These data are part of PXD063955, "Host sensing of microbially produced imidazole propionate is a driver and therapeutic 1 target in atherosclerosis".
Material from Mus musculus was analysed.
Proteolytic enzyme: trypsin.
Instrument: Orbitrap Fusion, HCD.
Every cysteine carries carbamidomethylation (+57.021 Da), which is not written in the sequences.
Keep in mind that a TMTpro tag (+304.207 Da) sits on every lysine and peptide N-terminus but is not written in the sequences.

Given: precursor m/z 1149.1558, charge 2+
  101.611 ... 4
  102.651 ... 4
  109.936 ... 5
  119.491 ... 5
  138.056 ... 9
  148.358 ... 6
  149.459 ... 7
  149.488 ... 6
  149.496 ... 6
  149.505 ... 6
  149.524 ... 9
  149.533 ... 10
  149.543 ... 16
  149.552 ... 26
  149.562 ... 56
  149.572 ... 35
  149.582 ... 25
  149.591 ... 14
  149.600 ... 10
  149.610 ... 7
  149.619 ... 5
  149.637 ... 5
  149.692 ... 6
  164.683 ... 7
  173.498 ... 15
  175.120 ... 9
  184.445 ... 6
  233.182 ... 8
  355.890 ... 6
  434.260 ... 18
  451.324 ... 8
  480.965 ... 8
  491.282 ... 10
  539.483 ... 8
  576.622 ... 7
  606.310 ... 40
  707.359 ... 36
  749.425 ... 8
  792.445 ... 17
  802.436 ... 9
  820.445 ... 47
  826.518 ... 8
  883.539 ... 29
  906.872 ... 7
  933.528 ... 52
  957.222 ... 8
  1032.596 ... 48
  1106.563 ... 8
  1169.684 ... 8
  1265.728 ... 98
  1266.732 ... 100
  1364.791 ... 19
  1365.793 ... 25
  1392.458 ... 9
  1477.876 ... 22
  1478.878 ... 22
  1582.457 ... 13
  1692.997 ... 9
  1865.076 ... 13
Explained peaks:
- y1 +R, 175.120
- y7, 826.518
- y8 +G, 883.539
- y12, 1265.728
- y13 +V, 1364.791
- y14 +I, 1477.876
- b1 +E, 434.260
- b2 +G, 491.282
- b3 +D, 606.310
- b4 +T, 707.359
- b5 +I, 820.445
- b6 +I, 933.528
- b7 +V, 1032.596
- b5-H2O, 802.436
- a5, 792.445
- y12 M+1, 1266.732
- y13 M+1, 1365.793
- y14 M+1, 1478.878
Proposed peptide: EGDTIIVPGVEGPIVTQIR
Conf.: 99%
Elemental formula: C96[13C]7H174N24[15N]2O32
Calculated mass: 2296.2963 Da
Precursor error: +0.3 ppm
Share of listed intensity explained: 58%
Cleavages seen: 10 of 18
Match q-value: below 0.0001
Protein match: Eukaryotic translation initiation factor 5B (Eif5b, Q05D44)
Protein positions: 880-898
Protein's organism: Mus musculus
Observed mass: 2296.297 Da